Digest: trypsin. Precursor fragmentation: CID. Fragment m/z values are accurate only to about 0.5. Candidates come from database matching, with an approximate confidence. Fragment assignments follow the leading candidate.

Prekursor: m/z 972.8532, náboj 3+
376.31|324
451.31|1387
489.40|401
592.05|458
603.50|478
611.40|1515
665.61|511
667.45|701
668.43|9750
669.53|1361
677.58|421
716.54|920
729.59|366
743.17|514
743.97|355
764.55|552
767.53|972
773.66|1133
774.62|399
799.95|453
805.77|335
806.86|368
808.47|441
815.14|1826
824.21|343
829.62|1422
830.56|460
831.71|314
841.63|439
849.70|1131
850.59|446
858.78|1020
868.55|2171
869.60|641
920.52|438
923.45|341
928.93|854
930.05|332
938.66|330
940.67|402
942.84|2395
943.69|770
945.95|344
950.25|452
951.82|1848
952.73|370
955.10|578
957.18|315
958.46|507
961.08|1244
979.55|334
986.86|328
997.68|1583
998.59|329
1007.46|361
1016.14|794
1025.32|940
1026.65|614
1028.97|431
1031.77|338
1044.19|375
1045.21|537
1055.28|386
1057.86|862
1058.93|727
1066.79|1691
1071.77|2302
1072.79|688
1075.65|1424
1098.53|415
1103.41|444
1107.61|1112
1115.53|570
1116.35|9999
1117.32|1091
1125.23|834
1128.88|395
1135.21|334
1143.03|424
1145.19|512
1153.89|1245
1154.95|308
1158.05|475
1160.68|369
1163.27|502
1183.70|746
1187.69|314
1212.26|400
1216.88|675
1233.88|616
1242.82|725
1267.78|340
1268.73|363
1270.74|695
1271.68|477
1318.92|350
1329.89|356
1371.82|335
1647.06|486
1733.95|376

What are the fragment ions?
451.31 y1 +K[+304.2071]; 611.40 y2 +C[+57.0215]; 668.43 y3 +G; 767.53 y4 +V; 868.55 y5 +T; 997.68 y6 +E; 1183.70 y7 +W; 1270.74 y8 +S; 1371.82 y9 +T; 376.31 b1 +[+304.2071]-A; 489.40 b2 +I; 603.50 b3 +N; 716.54 b4 +I; 829.62 b5 +L; 942.84 b6 +L; 1071.77 b7 +E; 1128.88 b8 +G; 1242.82 b9 +N; 1329.89 b10 +S; 665.61 b10++; 773.66 b12++ +DT; 1647.06 b13 +T; 1733.95 b14 +S; 1025.32 b16++ +WE; 1075.65 b17++ +T; 1125.23 b18++ +V; 1153.89 b19++ +G; 815.14 b13-H2O++; 858.78 b14-H2O++; 951.82 b15-H2O++; 1066.79 b17-H2O++; 1116.35 b18-H2O++; 669.53 y3 iso1; 830.56 b5 iso1; 869.60 y5 iso1; 943.69 b6 iso1; 998.59 y6 iso1; 1072.79 b7 iso1; 1271.68 y8 iso1

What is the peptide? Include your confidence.
[+304.2071]-AINILLEGNSDTTSWETVGC[+57.0215]K[+304.2071] (99%)

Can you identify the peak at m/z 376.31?
Ion: b1. m/z: 376.31. Corresponds to the first residue (A), charge 1+.

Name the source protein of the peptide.
Ubiquitin-associated protein 2 (UBAP2, Q5T6F2), residues 85 to 105.

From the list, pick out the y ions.
y1, y2, y3, y4, y5, y6, y7, y8 and y9.

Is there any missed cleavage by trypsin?
Missed sites: 0.